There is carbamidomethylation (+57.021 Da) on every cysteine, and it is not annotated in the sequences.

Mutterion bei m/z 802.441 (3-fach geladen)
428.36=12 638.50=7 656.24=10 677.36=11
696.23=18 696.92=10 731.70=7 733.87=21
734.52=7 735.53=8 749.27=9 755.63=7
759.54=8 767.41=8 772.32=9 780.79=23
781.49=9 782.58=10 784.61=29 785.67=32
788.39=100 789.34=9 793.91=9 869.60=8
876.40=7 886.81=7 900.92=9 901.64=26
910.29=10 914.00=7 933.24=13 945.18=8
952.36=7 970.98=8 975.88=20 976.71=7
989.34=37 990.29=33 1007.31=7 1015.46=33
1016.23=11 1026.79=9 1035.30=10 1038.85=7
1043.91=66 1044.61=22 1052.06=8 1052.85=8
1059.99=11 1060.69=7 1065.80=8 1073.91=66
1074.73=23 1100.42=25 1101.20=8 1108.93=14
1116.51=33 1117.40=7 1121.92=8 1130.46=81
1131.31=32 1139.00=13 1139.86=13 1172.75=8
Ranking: {"(carb)-YLGPISMRYALAQSRNIPALK": "80%"}
Explained peaks: 1130.46 (b20^2); 1043.91 (y19^2); 1073.91 (b19^2); 989.34 (b17^2); 1015.46 (y18^2); 1100.42 (y20^2); 733.87 (y20^3); 696.23 (y19^3); 933.24 (b16^2); 428.36 (y4); 677.36 (y18^3); 910.29 (y16^2); 1026.79 (y9)

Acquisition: Sample source (organism): Bacillus subtilis subsp. subtilis str. 168. Conditions of this sample: strain: 168 trp+; material: cells; extract: Lys-C digest; method: LTQ Orbitrap Elite, CID. Fragmentation was carried out by CID. Fragments were measured at unit resolution, so match them within 0.5 m/z.